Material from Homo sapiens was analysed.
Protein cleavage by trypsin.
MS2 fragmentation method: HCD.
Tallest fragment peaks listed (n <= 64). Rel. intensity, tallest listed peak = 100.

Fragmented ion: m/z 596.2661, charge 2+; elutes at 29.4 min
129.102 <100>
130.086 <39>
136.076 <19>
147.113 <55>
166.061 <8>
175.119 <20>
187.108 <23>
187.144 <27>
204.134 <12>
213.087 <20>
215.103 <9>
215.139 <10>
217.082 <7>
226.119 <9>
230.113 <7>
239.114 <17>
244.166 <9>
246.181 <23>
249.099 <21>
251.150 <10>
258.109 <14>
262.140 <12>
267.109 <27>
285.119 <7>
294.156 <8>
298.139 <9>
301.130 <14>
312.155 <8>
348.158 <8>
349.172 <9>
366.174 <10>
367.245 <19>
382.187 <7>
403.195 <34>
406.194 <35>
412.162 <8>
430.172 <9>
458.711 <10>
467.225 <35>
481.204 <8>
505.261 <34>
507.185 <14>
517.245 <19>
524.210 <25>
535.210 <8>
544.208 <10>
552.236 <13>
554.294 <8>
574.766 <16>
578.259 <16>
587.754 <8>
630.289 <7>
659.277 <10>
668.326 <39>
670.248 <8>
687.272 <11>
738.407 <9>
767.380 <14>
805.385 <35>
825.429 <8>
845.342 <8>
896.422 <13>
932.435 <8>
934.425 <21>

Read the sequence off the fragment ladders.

The precursor is at m/z 596.2661, its charge is 2+, and its neutral mass is 1190.518 Da.

y ladder from the C-terminus, baseline water + proton = 19.018:
y1 147.113: +128.095 = K
y2 262.140: +115.027 = D
y3 349.172: +87.032 = S
y4 406.194: +57.022 = G
y5 505.261: +99.067 = V
y6 668.326: +163.065 = Y
y7 805.385: +137.059 = H
y8 934.425: +129.040 = E
From the end of the y ladder to the whole peptide (MH+): 257.10 = possibly A + W, or C(+57.02) + P, or E + Q (order not shown)

From a start of one proton (1.007), the b ions read from the N-terminal end:
b2 258.109: +257.102 = possibly A + W, or C(+57.02) + P, or E + Q (order not shown)
b4 524.210: +266.101 = possibly E + H (order not shown)
b5 687.272: +163.062 = Y

Result: {257.102}EHYVGSDK, incomplete where a mass is shown.

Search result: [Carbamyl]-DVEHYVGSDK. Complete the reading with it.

[Carbamyl]-DV accounts for the 257.102 gap (calc. 257.101).
The peptide's calculated mass is 1190.520 Da.

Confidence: 99%
Explained peaks: 129.102 is y1-H2O; 130.086 is y1-NH3; 136.076 is Y immonium; 147.113 is y1; 230.113 is a2; 258.109 is b2; 262.140 is y2; 349.172 is y3; 366.174 is internal VEH; 403.195 is y7++; 406.194 is y4; 412.162 is internal EHY-H2O; 430.172 is internal EHY; 458.711 is y8-H2O++; 505.261 is y5; 524.210 is b4; 587.754 is p-NH3++; 659.277 is a5; 668.326 is y6; 687.272 is b5; 805.385 is y7; 934.425 is y8